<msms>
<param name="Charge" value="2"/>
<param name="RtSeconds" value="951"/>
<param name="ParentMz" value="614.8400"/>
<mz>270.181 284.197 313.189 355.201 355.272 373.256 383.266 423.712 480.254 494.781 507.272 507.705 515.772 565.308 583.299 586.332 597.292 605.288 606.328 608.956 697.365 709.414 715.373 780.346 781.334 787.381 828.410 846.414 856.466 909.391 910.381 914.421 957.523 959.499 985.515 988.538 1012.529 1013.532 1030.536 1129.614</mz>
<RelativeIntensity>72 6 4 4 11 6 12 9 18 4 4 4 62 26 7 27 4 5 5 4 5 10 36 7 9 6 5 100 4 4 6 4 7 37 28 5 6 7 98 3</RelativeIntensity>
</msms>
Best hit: VVAIMEGREPK, probability 99%
Formula: C53H93N15O16S
Theoretical neutral mass: 1227.6645 Da
Precursor error: +0.7 ppm
Backbone bonds with an ion: 8 of 10
From protein: Chaperone protein DnaK (dnaK, A0AAE6KSK2)
Organism: Myxococcus xanthus
Measured neutral mass: 1227.665 Da
Peptide ends: one end was not made by the enzyme
Identified fragments:
| m/z | ion |
|---|---|
| 270.181 | b3+ |
| 284.197 | VAI internal |
| 355.201 | y3-H2O+ |
| 355.272 | a4+ |
| 383.266 | b4+ |
| 423.712 | y7++ |
| 480.254 | y8++ |
| 515.772 | y9++ |
| 565.308 | y10++ |
| 586.332 | y5+ |
| 606.328 | parent-NH3++ |
| 697.365 | y6-H2O+ |
| 715.373 | y6+ |
| 828.410 | y7-H2O+ |
| 846.414 | y7+ |
| 856.466 | b8+ |
| 957.523 | a9+ |
| 959.499 | y8+ |
| 985.515 | b9+ |
| 1012.529 | y9-H2O+ |
| 1013.532 | y9-H2O+ isotope |
| 1030.536 | y9+ |
| 1129.614 | y10+ |

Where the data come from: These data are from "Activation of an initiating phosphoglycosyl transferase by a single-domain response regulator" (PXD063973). The sample under study is from Myxococcus xanthus DK 1622. Recorded for this sample: strain: DK1622 background; material: cells. Protease: trypsin. MS2 spectra: HCD, acquired on Orbitrap Exploris 480.